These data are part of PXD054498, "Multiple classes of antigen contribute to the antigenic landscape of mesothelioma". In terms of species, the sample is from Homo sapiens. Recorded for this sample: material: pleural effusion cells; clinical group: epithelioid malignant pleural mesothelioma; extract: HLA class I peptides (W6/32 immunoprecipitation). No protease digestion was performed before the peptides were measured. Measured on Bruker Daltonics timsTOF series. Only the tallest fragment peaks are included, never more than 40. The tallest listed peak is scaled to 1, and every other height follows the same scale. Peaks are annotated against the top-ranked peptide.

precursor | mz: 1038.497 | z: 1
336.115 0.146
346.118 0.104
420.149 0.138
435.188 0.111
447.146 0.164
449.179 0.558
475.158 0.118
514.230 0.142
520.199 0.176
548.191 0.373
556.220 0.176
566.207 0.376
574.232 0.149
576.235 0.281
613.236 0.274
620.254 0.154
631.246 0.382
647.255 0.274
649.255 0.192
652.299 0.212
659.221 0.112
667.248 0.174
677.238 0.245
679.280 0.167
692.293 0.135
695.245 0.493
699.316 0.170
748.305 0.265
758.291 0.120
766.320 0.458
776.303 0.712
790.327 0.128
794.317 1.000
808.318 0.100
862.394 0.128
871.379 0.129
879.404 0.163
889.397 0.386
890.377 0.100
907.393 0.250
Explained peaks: 574.232 b5, 631.246 b6 +G, 794.317 b7 +Y, 907.393 b8 +I, 556.220 b5-H2O, 613.236 b6-H2O, 776.303 b7-H2O, 889.397 b8-H2O, 766.320 a7, 879.404 a8, 336.115 int. DGY
Match: VETEDGYIL (firm)
Elemental formula: C46H71N9O18 | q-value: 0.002 | From protein: Lysosomal acid lipase/cholesteryl ester hydrolase (LIPA, P38571) | Residues: 53-61 | Species: Homo sapiens | Precursor neutral mass: 1037.490 Da | Order not shown by the fragments: V1-D5